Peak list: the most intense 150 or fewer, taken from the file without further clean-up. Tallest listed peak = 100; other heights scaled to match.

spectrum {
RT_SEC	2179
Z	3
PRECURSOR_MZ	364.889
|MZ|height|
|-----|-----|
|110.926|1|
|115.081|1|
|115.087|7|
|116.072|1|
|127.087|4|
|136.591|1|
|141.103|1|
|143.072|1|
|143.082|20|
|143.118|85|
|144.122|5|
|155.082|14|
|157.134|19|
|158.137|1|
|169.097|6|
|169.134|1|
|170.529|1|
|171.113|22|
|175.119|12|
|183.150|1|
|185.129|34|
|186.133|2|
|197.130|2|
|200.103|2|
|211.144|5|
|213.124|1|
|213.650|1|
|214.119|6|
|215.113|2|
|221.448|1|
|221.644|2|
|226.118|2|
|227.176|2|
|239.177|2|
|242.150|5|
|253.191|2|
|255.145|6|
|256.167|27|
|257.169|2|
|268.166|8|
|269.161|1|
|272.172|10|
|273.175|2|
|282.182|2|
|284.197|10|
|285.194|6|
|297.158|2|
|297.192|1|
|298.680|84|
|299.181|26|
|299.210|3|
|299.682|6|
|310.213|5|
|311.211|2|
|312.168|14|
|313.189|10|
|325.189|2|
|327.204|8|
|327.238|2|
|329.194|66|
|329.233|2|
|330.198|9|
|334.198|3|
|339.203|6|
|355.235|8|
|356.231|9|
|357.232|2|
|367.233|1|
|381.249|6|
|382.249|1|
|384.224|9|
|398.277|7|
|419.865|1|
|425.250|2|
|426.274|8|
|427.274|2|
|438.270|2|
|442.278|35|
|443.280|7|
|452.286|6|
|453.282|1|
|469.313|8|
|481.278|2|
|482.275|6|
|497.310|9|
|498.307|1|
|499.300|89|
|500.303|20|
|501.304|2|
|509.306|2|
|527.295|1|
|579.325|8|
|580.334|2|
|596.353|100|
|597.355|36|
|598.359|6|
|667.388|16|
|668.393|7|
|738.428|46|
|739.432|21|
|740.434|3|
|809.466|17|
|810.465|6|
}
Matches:
1. GLLAAAPGLGPR, 0.99
PTMs: none
Bond coverage: 10 of 11
Source protein: Uncharacterized protein CXorf38 (CXorf38, Q8TB03)
Residues: 46-57
Neutral mass: 1091.645 Da
Peak assignments: 115.087: internal AA-CO, 127.087: internal PG-CO, 136.591: y2^2, 141.103: internal AP-CO, 143.082: internal AA, 143.118: a2, 144.122: a2 isotope, 155.082: internal PG, 157.134: internal LA-CO, 158.137: internal LA-CO isotope, 169.097: internal AP, 171.113: b2, 175.119: y1, 185.129: internal LA, 186.133: internal LA isotope, 214.119: internal AAA, 221.644: y4^2, 226.118: internal APG, 227.176: internal LL, 255.145: y2-NH3, 256.167: internal LAA, 257.169: internal LAA isotope, 268.166: internal PGL, 272.172: y2, 273.175: y2 isotope, 284.197: b3, 297.158: internal AAPG, 298.680: y6^2, 299.181: y6^2 isotope, 299.682: y6^2 2nd isotope, 312.168: y3-NH3, 325.189: internal PGLG, 327.204: internal LAAA, 327.238: a4, 329.194: y3, 330.198: y3 isotope, 334.198: y7^2, 339.203: internal APGL, 355.235: b4, 398.277: a5, 425.250: y4-NH3, 426.274: b5, 427.274: b5 isotope, 442.278: y4, 443.280: y4 isotope, 469.313: a6, 482.275: y5-NH3, 497.310: b6, 499.300: y5, 500.303: y5 isotope, 501.304: y5 2nd isotope, 579.325: y6-NH3, 596.353: y6, 597.355: y6 isotope, 598.359: y6 2nd isotope, 667.388: y7, 668.393: y7 isotope, 738.428: y8, 739.432: y8 isotope, 740.434: y8 2nd isotope, 809.466: y9, 810.465: y9 isotope

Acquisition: The sample was taken from Homo sapiens. The digesting enzyme was trypsin. Fragmentation type: HCD.